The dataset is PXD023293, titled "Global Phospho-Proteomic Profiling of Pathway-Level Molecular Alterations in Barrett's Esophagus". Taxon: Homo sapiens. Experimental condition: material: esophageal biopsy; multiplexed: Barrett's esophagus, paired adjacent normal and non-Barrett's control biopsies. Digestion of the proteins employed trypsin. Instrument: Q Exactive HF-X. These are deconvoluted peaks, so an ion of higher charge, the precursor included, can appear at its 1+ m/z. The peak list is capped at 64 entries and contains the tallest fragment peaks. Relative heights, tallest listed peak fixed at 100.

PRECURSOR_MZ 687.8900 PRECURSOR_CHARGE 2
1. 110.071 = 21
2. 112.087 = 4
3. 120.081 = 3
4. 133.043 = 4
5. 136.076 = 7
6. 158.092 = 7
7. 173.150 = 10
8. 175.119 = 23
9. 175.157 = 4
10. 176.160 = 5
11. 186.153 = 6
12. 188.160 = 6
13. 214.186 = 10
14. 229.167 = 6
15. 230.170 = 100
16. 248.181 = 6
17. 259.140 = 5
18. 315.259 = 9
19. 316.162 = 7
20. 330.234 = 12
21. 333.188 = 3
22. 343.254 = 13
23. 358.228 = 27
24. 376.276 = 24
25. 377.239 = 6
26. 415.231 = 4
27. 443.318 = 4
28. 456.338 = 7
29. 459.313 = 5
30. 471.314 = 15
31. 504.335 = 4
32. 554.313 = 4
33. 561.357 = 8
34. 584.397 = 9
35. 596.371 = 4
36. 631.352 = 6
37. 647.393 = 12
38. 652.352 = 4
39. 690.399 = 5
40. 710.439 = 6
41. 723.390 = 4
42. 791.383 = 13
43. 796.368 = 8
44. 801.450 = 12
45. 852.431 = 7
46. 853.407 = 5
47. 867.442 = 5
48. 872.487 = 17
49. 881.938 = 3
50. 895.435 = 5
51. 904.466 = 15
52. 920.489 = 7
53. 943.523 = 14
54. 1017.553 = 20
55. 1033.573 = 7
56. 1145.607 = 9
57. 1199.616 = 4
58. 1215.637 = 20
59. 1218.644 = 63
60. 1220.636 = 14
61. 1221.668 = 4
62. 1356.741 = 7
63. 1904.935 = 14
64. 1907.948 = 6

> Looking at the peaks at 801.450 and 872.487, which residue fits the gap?
For a gap of 71.037, the match is alanine (A), with residue mass 71.037.

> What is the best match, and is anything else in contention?
(tmt)-QLLC(cam)GAAVGTR (high)

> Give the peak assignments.
112.087: R-NH3 immonium
133.043: C(cam) immonium
158.092: y1-NH3
175.119: y1
230.170: tag ion
259.140: y2-NH3
316.162: y3-NH3
330.234: a1
333.188: y3
358.228: b1
415.231: y4-NH3
443.318: a2
471.314: b2
584.397: b3
631.352: y7
791.383: y8
801.450: b5
872.487: b6
904.466: y9
943.523: b7
1017.553: y10

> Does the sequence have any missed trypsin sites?
No missed sites.

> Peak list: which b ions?
b1, b2, b3, b5, b6 and b7.

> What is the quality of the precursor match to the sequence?
Referenced to the computed m/z of 687.8899, the error is +0.2 ppm.

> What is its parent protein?
Inosine-5'-monophosphate dehydrogenase 1 (IMPDH1, P20839), residues 243 to 253.